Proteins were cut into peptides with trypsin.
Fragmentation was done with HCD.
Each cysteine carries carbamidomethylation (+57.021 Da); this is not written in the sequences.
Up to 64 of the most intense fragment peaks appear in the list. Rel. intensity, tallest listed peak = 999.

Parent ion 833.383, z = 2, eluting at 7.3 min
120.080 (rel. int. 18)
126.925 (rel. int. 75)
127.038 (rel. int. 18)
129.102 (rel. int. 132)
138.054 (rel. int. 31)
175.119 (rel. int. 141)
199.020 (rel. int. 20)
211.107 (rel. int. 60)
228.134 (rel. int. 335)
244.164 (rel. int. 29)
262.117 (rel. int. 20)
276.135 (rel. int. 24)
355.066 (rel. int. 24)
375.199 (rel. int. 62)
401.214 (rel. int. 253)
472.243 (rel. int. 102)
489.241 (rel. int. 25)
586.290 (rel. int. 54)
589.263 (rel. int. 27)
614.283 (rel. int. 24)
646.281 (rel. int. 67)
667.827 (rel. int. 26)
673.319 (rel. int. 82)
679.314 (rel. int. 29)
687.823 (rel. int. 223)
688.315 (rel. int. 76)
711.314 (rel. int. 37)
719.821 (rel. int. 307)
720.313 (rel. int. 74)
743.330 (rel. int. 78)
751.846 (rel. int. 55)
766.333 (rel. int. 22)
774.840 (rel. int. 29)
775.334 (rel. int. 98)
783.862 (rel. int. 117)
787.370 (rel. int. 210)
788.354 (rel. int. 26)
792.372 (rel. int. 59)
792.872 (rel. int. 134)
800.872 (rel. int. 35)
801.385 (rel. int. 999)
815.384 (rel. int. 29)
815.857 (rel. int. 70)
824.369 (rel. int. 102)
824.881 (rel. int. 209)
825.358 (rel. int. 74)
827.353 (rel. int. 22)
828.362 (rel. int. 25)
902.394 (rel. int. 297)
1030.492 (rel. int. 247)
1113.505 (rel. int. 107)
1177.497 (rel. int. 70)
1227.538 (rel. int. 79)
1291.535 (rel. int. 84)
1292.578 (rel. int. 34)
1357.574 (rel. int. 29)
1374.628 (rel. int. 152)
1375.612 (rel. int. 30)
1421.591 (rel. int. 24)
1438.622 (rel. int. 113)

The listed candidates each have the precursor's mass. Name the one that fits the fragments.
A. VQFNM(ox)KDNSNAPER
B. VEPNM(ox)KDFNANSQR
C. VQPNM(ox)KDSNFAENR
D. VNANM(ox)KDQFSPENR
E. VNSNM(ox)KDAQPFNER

Candidate A, VQFNM(ox)KDNSNAPER. Matched b and y fragment ions: 16 for A, 2 for B, 9 for C, 2 for D and 2 for E.

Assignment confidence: 0.99
Fragment ions: 120.080 [imm(F)], 175.119 [y1], 211.107 [b2-NH3], 228.134 [b2], 262.117 [internal FN], 276.135 [internal QF], 375.199 [b3], 401.214 [y3], 472.243 [y4], 489.241 [b4], 586.290 [y5], 589.263 [y10++], 614.283 [y11-CH4SO++], 646.281 [y11++], 673.319 [y6], 687.823 [y12-CH4SO++], 711.314 [y12-NH3++], 719.821 [y12++], 751.846 [y13-CH4SO++], 774.840 [y13-H2O++], 775.334 [y13-NH3++], 783.862 [y13++], 787.370 [y7], 801.385 [parent-CH4SO++], 824.369 [parent-H2O++], 824.881 [parent-NH3++], 902.394 [y8], 1030.492 [y9], 1177.497 [b10-NH3], 1374.628 [y12-CH4SO], 1421.591 [y12-NH3], 1438.622 [y12]